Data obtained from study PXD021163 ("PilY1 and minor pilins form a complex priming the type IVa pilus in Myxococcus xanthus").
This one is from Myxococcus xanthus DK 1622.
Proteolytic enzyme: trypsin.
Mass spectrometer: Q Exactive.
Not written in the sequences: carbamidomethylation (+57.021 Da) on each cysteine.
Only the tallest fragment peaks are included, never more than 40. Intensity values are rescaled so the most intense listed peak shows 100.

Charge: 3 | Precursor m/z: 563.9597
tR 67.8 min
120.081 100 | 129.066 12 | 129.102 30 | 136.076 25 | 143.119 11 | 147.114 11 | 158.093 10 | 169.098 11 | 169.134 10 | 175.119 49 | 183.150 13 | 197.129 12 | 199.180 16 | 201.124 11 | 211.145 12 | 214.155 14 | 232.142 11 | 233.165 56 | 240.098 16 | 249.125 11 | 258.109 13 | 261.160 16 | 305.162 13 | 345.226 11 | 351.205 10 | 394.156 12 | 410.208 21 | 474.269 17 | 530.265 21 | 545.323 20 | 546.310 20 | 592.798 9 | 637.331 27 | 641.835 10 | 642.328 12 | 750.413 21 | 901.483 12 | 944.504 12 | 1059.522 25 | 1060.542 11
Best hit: LFEQLDGHLYEIGR [99%]
Mods: none
Formula: C77H116N20O23
Calculated mass: 1688.8522 Da
Mass error: +3.0 ppm
Share of listed intensity explained: 60%
From protein: M3 family oligoendopeptidase (MXAN_3583, Q1D6F0)
Location: 145-158
Protein's organism: Myxococcus xanthus
Neutral mass: 1688.857 Da
Residues the ladder does not order: L1-F2, E3-L5, G7-H8
What each peak is:
- F immonium, 120.081
- a2+, 233.165
- y1+, 175.119
- y5+, 637.331
- Y immonium, 136.076
- y9+, 1059.522
- y6+, 750.413
- y9++, 530.265
- y4+, 474.269
- int(EQ-H2O), 240.098
- b2+, 261.160
- int(EQ), 258.109
- y8+, 944.504
- y11-NH3++, 642.328
- y3+, 345.226
- y2+, 232.142
- y1-NH3+, 158.093
- y11-H2O++, 641.835